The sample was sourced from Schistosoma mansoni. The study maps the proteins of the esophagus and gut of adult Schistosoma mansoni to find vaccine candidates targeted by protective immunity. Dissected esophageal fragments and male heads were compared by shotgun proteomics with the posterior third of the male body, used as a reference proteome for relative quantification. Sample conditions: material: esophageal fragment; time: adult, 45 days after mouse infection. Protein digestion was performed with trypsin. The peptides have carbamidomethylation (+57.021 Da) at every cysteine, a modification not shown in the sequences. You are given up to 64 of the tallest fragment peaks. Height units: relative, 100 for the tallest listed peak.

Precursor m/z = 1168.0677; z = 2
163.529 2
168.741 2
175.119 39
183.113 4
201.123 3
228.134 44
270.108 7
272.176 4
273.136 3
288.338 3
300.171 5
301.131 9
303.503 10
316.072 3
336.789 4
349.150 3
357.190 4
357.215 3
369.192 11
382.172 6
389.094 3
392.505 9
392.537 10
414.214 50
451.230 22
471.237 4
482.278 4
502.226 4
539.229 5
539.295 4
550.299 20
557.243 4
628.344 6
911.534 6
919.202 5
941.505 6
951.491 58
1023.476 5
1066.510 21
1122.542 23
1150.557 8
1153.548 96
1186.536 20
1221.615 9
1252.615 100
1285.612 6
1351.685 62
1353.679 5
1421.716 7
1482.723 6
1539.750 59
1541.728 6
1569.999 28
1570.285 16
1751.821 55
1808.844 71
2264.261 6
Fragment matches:
mz,ion
175.119,y1
451.230,y3
550.299,y4
951.491,y8
1066.510,y9
1153.548,y10
1252.615,y11
1351.685,y12
1482.723,y13
1539.750,y14
1751.821,y16
1808.844,y17
228.134,b2
414.214,b3
270.108,int. GPD
272.176,int. WL-28
273.136,int. NW-28
300.171,int. WL
301.131,int. NW
357.190,int. WLG
471.237,int. NWLG
Ranking:
1. INWLGPDGMVVSDSSNIVFER: secure
Mods: none; Molecular formula: C103H159N27O33S; Calculated mass: 2334.1314 Da; Precursor error: -4.5 ppm; Intensity explained: 74%; Backbone bonds with an ion: 14 of 20; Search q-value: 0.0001